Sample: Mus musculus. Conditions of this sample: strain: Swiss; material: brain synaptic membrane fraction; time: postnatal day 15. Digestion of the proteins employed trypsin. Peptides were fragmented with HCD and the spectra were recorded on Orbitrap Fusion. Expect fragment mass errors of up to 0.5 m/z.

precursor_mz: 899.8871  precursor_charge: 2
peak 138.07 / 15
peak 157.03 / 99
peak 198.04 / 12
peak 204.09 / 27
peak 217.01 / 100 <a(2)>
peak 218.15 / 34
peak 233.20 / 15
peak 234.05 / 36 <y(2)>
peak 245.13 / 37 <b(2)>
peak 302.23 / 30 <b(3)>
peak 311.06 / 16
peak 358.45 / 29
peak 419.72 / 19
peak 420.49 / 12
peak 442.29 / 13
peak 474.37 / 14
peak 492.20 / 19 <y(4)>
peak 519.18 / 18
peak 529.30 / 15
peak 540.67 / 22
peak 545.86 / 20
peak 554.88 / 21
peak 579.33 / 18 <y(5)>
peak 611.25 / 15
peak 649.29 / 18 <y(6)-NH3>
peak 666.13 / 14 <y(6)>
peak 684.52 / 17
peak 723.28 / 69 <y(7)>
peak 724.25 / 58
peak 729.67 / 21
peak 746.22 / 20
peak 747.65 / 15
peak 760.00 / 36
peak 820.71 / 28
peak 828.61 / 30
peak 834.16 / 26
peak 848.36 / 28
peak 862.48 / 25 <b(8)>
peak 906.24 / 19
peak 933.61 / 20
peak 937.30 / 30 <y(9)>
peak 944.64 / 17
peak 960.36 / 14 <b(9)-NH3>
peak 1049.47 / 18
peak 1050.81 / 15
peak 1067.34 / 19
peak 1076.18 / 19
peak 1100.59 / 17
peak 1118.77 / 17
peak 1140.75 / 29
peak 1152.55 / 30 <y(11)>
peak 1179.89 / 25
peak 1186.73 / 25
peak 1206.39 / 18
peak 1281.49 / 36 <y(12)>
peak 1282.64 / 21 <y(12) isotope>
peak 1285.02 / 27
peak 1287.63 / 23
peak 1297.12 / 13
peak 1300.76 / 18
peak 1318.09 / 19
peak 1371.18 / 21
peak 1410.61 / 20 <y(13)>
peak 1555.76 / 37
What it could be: {"MLGSEESQDVGSSEESK": "high"}
Monoisotopic mass: 1797.7575 Da
Intensity explained: 32%
Protein match: PDZ domain-containing protein 2 (Pdzd2, E9Q1M1)
Protein positions: 471-487
Species: Mus musculus